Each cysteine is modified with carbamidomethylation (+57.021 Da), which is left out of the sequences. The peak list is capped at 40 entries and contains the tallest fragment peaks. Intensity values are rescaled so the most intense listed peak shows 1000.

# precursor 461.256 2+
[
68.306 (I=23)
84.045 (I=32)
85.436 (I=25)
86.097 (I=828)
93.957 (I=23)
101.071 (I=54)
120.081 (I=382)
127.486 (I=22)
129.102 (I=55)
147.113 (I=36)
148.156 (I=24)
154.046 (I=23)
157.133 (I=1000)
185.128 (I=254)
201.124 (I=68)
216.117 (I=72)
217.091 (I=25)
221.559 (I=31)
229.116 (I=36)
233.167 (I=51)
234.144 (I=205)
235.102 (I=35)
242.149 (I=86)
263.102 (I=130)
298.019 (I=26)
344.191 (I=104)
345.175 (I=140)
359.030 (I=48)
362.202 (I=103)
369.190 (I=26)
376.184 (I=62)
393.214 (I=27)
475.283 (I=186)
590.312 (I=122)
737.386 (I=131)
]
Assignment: ALFDIQSK
Assignment confidence: secure
Modified residues: none; Formula: C42H68N10O13; Calculated monoisotopic mass: 920.4967 Da; Explained intensity: 90%; Cleavages seen: 6 of 7; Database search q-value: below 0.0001; Order not shown by the fragments: A1-L2
Fragment annotation: y1 = 147.113, y2 = 234.144, y3 = 362.202, y4 = 475.283, y5 = 590.312, y6 = 737.386, y6++ = 369.190, b2 = 185.128, y1-H2O = 129.102, y3-H2O = 344.191, y3-NH3 = 345.175, a2 = 157.133, internal-DI-CO = 201.124, internal-DI = 229.116, internal-IQ = 242.149, internal-FD = 263.102, internal-LFD = 376.184, imm. Q-NH3 = 84.045, imm. L/I = 86.097, imm. Q = 101.071, imm. F = 120.081

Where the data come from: Organisms in this study: Streptococcus pneumoniae TIGR4 and Streptococcus pneumoniae D39. Digest: trypsin. What were the spectra measured on? Q Exactive HF.